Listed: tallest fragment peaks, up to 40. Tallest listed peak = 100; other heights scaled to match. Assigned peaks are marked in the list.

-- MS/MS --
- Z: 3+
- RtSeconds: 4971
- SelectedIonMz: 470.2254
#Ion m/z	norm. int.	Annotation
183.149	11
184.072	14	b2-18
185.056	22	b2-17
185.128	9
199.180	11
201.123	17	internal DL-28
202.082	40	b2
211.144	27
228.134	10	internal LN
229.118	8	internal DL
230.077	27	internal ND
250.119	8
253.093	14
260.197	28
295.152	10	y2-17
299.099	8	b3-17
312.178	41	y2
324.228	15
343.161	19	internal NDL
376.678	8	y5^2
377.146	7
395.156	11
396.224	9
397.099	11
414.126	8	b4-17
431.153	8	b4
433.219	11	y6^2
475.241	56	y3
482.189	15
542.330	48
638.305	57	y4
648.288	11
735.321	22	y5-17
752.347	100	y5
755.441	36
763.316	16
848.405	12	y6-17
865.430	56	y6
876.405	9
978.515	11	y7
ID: SNNDLLNYYHR
Confidence: 0.99
Theoretical neutral mass: 1407.6531 Da | Mass error: +0.9 ppm | Matched intensity: 66% | Backbone bonds with an ion: 7 of 10 | Organism: Chlorobaculum tepidum | Precursor neutral mass: 1407.654 Da | Residues the ladder does not order: S1-N2, N3-D4, H10-R11

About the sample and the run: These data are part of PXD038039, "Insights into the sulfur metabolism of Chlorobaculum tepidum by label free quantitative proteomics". The analysed material came from Chlorobaculum tepidum TLS. Experimental condition: material: whole cell lysate; time: 40 hours post incubation. The protein sample was treated with trypsin for digestion. Fragmentation by HCD.